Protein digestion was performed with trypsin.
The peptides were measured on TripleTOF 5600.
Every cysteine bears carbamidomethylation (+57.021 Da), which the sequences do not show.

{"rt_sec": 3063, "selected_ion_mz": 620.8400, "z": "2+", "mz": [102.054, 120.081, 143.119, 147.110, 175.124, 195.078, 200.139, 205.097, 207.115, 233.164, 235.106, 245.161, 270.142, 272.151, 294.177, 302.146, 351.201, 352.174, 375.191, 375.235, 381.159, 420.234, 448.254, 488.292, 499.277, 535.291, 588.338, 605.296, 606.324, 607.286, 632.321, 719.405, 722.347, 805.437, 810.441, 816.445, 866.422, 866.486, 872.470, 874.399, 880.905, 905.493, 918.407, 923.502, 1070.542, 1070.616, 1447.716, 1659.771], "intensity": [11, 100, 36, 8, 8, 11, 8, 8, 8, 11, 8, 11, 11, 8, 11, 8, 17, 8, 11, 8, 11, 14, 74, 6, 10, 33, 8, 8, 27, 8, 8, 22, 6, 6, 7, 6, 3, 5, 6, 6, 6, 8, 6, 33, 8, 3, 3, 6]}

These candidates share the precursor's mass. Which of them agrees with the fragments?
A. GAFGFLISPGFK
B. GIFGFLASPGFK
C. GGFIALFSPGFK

The answer is GIFGFLASPGFK, option B. Matched b and y ions: 4 for A, 8 for B and 5 for C.

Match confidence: confident
Ions assigned:
imm(F) 120.081
y4 448.254
a2 143.119
y9 923.502
y5 535.291
y6 606.324
y7 719.405
y3 351.201
y2 294.177
FG internal 205.097
y9-H2O 905.493
b9-H2O 872.470
y8 866.486